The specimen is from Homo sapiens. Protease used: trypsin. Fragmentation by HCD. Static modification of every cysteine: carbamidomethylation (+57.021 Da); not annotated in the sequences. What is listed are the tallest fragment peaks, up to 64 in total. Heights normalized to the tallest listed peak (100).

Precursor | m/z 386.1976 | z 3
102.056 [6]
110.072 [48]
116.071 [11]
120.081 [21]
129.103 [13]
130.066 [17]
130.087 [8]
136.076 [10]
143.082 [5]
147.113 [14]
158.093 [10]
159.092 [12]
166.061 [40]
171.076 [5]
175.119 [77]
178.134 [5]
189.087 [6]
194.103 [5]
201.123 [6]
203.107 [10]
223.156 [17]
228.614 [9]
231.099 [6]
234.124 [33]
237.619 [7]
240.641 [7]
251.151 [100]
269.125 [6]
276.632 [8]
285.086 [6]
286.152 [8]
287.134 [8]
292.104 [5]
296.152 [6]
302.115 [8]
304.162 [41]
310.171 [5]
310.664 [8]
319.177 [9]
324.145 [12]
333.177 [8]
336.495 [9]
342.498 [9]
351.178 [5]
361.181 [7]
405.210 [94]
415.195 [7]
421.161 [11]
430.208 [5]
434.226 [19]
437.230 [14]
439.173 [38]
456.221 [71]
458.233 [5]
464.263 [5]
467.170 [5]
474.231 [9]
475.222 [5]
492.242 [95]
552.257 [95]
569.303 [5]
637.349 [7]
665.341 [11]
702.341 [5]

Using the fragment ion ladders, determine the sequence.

The neutral mass is 1155.571 Da for the 3+ precursor at m/z 386.1976.

y ions read from the C-terminal end; the starting point is water plus a proton (19.018):
y1 175.119: +156.101 = R
y2 304.162: +129.043 = E
y3 405.210: +101.048 = T
y4 492.242: +87.032 = S
The whole peptide (MH+) lies 664.34 above the last y ion, matching an open gap

b ladder (N-terminus first), start = proton (1.007):
b2 251.151: +250.144 = possibly H + L/I
b3 437.230: +186.079 = W
b4 552.257: +115.027 = D
b5 665.341: +113.084 = L/I

Result: [250.144 Da]WDLSTER, incomplete where a mass is shown. L = Leu or Ile.

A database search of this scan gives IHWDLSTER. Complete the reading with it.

250.144 Da is IH, whose residues add up to 250.143.
The whole peptide comes to 1155.567 Da, against 1155.571 measured.

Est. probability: 0.99
Annotation: {"immonium E": 102.056, "immonium H": 110.072, "y1-17": 158.093, "immonium W": 159.092, "int ST-18": 171.076, "y1": 175.119, "int ST": 189.087, "y3-18^2+": 194.103, "int LS": 201.123, "y3^2+": 203.107, "a2": 223.156, "int TE": 231.099, "y4-18^2+": 237.619, "b2": 251.151, "b4^2+": 276.632, "y2-18": 286.152, "y2-17": 287.134, "int HW-28": 296.152, "int WD": 302.115, "y2": 304.162, "int HW": 324.145, "b5^2+": 333.177, "y3": 405.210, "int WDL": 415.195, "b3": 437.230, "int HWD": 439.173, "y4-18": 474.231, "y4": 492.242, "b4": 552.257, "a5": 637.349, "b5": 665.341, "y6-18": 702.341}